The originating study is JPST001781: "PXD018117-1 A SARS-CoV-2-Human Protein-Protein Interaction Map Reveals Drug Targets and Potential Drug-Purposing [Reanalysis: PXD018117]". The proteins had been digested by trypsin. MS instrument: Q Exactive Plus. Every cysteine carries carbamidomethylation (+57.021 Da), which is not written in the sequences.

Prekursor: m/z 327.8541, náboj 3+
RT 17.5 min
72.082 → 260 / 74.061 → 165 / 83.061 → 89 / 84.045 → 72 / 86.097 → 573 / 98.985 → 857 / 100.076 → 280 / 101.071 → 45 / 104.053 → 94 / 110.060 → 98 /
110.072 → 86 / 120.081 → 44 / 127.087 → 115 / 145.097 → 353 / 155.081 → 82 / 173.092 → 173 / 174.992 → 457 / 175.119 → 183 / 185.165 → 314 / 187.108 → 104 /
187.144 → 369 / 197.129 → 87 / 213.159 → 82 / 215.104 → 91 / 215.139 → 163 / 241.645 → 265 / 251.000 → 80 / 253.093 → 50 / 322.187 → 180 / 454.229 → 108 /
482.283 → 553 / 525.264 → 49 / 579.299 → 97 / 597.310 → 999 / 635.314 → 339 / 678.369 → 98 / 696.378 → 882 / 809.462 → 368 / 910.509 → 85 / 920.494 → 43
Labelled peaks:
| m/z | ion |
|---|---|
| 175.119 | y_1 +R |
| 482.283 | y_4 +HGI |
| 241.645 | y_4(2+) |
| 597.310 | y_5 +D |
| 696.378 | y_6 +V |
| 809.462 | y_7 +L |
| 910.509 | y_8 +T |
| 173.092 | b_2 +AT |
| 579.299 | y_5-H2O |
| 678.369 | y_6-H2O |
| 155.081 | b_2-H2O |
| 145.097 | a_2 |
| 185.165 | int LV-CO |
| 187.108 | int VD-CO |
| 187.144 | int TL-CO |
| 197.129 | int TL-H2O |
| 213.159 | int LV |
| 215.104 | int VD |
| 215.139 | int TL |
| 253.093 | int DH |
| 72.082 | immonium V |
| 74.061 | immonium T |
| 86.097 | immonium L/I |
| 110.072 | immonium H |
First choice: ATLVDHGIR
Confidence: firm
Other contenders: none close
Formula: C42H72N14O13 | Calculated monoisotopic mass: 980.5403 Da | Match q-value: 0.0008 | Order taken from the database: H6-I8